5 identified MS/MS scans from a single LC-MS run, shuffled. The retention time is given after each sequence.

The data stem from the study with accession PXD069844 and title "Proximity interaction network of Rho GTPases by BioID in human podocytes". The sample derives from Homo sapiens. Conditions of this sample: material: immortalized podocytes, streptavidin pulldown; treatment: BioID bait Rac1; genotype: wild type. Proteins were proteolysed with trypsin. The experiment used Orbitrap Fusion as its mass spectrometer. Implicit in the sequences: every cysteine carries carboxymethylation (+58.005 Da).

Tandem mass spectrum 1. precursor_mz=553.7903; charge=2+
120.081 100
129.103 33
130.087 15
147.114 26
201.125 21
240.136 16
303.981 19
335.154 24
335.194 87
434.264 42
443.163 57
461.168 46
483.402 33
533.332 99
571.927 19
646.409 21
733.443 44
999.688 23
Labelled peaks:
120.081	imm(F)
129.103	y1-H2O
130.087	y1-NH3
147.114	y1
201.125	int. SL
335.194	y3
434.264	y4
443.163	b4-H2O
461.168	b4
533.332	y5
646.409	y6
733.443	y7
Candidate: (-17.03)-QDFSLVVSTK (high)
tR = 124.3 min

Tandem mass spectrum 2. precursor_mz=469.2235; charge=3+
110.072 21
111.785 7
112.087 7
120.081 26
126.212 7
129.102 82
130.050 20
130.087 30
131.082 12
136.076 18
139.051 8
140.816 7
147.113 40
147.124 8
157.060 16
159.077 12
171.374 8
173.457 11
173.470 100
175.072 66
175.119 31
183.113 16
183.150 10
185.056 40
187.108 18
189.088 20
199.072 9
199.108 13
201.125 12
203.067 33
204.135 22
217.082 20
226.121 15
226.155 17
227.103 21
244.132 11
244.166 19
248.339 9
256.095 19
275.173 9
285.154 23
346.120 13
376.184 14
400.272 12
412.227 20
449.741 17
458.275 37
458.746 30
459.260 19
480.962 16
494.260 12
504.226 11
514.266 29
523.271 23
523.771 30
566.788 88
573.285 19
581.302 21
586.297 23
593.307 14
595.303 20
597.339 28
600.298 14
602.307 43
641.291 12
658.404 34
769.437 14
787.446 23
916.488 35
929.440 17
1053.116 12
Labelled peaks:
112.087	imm(R-NH3)
129.102	y1-H2O
130.087	y1-NH3
147.113	y1
175.072	a2
185.056	b2-H2O
187.108	y2-NH3
203.067	b2
204.135	y2
256.095	b3-H2O
275.173	y3
449.741	y9-H2O^2
458.746	y9^2
514.266	y10-H2O^2
523.271	y10^2
566.788	y11^2
593.307	y12-H2O^2
602.307	y12^2
658.404	y7
769.437	y8-H2O
787.446	y8
916.488	y9
Candidate: DSASEEEARVGAGK (high)
tR = 46.8 min

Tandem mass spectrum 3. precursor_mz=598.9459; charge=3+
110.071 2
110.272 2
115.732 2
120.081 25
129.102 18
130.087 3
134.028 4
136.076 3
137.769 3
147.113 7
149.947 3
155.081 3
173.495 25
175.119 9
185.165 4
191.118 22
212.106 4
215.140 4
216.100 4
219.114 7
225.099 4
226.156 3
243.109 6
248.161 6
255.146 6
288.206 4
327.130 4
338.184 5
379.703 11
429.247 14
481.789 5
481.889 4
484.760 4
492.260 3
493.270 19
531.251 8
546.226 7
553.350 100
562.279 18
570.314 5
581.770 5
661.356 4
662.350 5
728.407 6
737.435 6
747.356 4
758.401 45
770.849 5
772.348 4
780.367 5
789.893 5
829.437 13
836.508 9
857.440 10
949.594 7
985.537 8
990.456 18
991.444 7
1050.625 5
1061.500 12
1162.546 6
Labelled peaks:
110.071	imm(H)
120.081	imm(F)
136.076	imm(Y)
175.119	y1
191.118	a2
219.114	b2
338.184	y2
379.703	y6^2
531.251	y9^2
562.279	y4
581.770	y10^2
661.356	y5
758.401	y6
780.367	y14-NH3^2
829.437	y7
990.456	y8
1061.500	y9
1162.546	y10
Candidate: AFQNTATACAPVSHYR (high)
tR = 67.7 min

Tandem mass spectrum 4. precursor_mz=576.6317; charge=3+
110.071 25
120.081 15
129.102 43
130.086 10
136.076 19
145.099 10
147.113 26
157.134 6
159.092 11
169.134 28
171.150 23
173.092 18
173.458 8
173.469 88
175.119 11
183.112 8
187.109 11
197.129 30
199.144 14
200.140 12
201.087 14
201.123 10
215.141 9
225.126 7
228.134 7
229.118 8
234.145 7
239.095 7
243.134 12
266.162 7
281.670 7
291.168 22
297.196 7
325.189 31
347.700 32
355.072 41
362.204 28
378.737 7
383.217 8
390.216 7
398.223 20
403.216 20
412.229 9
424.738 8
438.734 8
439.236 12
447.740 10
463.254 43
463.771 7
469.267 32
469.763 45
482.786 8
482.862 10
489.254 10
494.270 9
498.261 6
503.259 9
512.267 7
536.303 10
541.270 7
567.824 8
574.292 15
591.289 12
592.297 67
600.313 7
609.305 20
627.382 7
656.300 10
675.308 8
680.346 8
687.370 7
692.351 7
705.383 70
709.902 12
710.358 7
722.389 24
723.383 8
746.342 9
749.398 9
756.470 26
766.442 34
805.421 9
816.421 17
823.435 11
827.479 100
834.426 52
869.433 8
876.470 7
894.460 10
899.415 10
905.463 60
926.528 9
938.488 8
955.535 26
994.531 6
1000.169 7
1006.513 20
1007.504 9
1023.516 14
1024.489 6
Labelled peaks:
110.071	imm(H)
129.102	y1-H2O
130.086	y1-NH3
147.113	y1
173.092	y4-NH3^2
234.145	y2
266.162	b2
291.168	y3
362.204	y4
403.216	b7-H2O^2
438.734	b8-H2O^2
447.740	b8^2
463.254	y5
494.270	b4
503.259	b9-H2O^2
512.267	b9^2
574.292	y6-H2O
591.289	b5-H2O
592.297	y6
609.305	b5
687.370	y7-H2O
705.383	y7
710.358	b13-H2O^2
722.389	b6
805.421	b7-H2O
816.421	y8-H2O
823.435	b7
834.426	y8
876.470	b8-H2O
905.463	y9
1006.513	y10
1023.516	b9
Candidate: HKIDDLTAELETAGSK (high)
tR = 86.3 min

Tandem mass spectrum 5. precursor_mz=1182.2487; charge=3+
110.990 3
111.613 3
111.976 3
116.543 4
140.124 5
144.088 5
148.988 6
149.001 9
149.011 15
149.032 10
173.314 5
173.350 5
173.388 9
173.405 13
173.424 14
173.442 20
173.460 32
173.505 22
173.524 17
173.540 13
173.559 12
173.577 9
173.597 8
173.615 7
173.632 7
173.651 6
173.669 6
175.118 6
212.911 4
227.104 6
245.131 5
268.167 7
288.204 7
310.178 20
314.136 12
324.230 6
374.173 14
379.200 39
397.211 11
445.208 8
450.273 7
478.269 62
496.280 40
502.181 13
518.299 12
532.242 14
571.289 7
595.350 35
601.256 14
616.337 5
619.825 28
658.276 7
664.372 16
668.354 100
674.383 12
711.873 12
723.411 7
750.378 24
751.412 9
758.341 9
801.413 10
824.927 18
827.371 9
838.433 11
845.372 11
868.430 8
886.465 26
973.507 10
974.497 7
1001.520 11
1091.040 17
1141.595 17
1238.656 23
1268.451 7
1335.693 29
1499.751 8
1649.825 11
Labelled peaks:
175.118	y1
227.104	int. PE
245.131	int. PF
268.167	int. GLP
288.204	y2
310.178	b3
314.136	int. SPE
374.173	int. PFE
379.200	b4-H2O
397.211	b4
445.208	int. PFEA
478.269	b5-H2O
496.280	b5
502.181	int. QDEE
518.299	y4
532.242	int. PFEAS
571.289	y11^2
595.350	b6
619.825	y12^2
668.354	y13^2
674.383	y6
711.873	y14^2
723.411	b7
824.927	y16^2
838.433	b8
868.430	y17^2
886.465	y8
973.507	y9
1141.595	y11
1238.656	y12
1335.693	y13
Candidate: (-17.03)-QVVSVVQDEEVGLPFEASPESPPPASPDGVTEIR (high)
tR = 159.1 min